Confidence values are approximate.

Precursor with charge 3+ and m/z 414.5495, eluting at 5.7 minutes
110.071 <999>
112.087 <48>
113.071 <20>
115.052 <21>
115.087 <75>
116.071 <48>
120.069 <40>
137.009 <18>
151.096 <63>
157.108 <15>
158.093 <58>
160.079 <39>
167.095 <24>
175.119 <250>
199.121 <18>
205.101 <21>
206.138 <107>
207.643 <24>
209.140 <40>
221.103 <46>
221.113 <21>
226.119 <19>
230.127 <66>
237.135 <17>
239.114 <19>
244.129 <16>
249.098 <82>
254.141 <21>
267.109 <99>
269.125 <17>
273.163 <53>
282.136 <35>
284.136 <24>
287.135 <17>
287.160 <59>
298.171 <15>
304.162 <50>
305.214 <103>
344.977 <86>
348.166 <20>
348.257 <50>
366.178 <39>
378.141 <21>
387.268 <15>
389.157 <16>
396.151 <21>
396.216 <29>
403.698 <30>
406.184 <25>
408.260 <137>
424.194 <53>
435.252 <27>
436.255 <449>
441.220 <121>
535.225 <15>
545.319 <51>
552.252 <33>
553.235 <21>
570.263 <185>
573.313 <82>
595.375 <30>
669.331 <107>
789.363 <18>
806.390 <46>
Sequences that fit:
#1 [TMTpro]-MHVEHER (almost certain, 99%)
PTMs: a TMTpro tag on the N-terminus; Chemical formula: C46[13C]7H85N15[15N]2O15S; Calculated monoisotopic mass: 1240.6307 Da; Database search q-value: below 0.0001; Protein match: Scaffold attachment factor B1 (SAFB, Q15424); Location: 674-680; Measured neutral mass: 1240.627 Da; Order taken from the database: none
Marked peaks: imm. H = 110.071; imm. R-NH3 = 112.087; y1-H2O = 157.108; y1-NH3 = 158.093; y1 = 175.119; HV-CO internal = 209.140; y3++ = 221.113; HV internal = 237.135; EH-CO internal = 239.114; EH-H2O internal = 249.098; EH internal = 267.109; y2-NH3 = 287.135; b2++ = 287.160; y2 = 304.162; tag ion = 305.214; HVE-H2O internal = 348.166; HVE internal = 366.178; EHE-H2O internal = 378.141; EHE internal = 396.151; y6++ = 403.698; a1 = 408.260; y3-NH3 = 424.194; b1 = 436.255; y3 = 441.220; a2 = 545.319; y4-H2O = 552.252; y4-NH3 = 553.235; y4 = 570.263; b2 = 573.313; y5 = 669.331; y6-NH3 = 789.363; y6 = 806.390

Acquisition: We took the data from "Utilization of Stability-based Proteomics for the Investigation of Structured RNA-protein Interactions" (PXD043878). In terms of species, the sample is from Homo sapiens. Sample conditions: strain: LNCaP; material: nuclear lysate. Digestion enzyme: trypsin. Instrument used: Orbitrap Exploris 480. Fragmentation used: HCD.